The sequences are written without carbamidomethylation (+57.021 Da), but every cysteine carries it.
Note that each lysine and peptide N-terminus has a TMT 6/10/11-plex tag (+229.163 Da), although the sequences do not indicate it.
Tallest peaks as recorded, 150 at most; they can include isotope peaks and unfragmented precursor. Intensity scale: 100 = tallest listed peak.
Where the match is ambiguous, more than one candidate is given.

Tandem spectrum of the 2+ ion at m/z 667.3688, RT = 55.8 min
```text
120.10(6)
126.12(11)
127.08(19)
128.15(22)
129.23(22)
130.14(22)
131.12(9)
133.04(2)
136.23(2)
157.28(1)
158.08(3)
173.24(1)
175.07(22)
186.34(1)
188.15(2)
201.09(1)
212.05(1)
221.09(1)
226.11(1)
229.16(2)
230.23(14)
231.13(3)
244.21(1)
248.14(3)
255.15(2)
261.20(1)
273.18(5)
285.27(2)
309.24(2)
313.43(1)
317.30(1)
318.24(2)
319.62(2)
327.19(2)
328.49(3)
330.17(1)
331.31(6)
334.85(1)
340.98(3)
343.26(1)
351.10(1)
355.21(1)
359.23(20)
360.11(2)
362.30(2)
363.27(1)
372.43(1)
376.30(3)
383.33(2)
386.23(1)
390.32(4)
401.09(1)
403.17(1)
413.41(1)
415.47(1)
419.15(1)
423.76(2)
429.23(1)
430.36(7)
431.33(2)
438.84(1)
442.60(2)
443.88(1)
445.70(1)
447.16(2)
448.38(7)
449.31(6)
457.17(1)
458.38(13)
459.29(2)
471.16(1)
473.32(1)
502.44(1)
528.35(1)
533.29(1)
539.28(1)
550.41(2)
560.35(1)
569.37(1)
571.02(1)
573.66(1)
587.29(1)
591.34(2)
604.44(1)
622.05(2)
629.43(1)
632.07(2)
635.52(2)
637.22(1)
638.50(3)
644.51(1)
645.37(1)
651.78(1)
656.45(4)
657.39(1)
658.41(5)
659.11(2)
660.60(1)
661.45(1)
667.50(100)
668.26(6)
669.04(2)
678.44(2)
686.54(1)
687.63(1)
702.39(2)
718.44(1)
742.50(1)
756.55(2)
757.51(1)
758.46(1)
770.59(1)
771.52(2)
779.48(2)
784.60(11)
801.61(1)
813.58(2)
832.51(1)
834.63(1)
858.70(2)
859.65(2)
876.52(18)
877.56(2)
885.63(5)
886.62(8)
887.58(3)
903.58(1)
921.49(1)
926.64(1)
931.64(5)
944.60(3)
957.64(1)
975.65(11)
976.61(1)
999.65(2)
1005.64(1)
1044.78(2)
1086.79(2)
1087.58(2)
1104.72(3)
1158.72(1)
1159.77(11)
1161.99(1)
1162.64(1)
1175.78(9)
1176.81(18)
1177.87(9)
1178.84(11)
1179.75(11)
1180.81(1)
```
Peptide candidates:
- EVPTQFLDR (prob. 99%)
PTMs: only the fixed ones
Elemental formula: C57[13C]4H97N14[15N]O18
Calculated mass: 1332.7241 Da
Precursor error: -0.8 ppm
Explained intensity: 27%
Bonds covered: 8 of 8
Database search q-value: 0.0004
Protein: Probable ATP-dependent RNA helicase DDX10 (DDX10, Q13206)
Residues: 618-626
Taxon: Homo sapiens
Residues the ladder does not order: none
Matched peaks:
F immonium 120.10
y1 175.07
y2-NH3 273.18
a1 331.31
b1 359.23
b1 isotope 360.11
y6 2+ 390.32
y3 403.17
a2 430.36
b2 458.38
b2 isotope 459.29
y4 550.41
b4-H2O 638.50
b4 656.45
b4 isotope 657.39
parent-H2O 2+ 658.41
y5 678.44
a5 756.55
y6 779.48
b5 784.60
y7 876.52
y7 isotope 877.56
b6 931.64
y8-H2O 957.64
y8 975.65
y8 isotope 976.61
b7 1044.78
b8 1159.77

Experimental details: The sample is from Homo sapiens. The proteins were cleaved with trypsin. The peptide ions were fragmented by HCD; the mass spectrometer was Orbitrap Fusion. Fragments were measured at unit resolution, so match them within 0.5 m/z.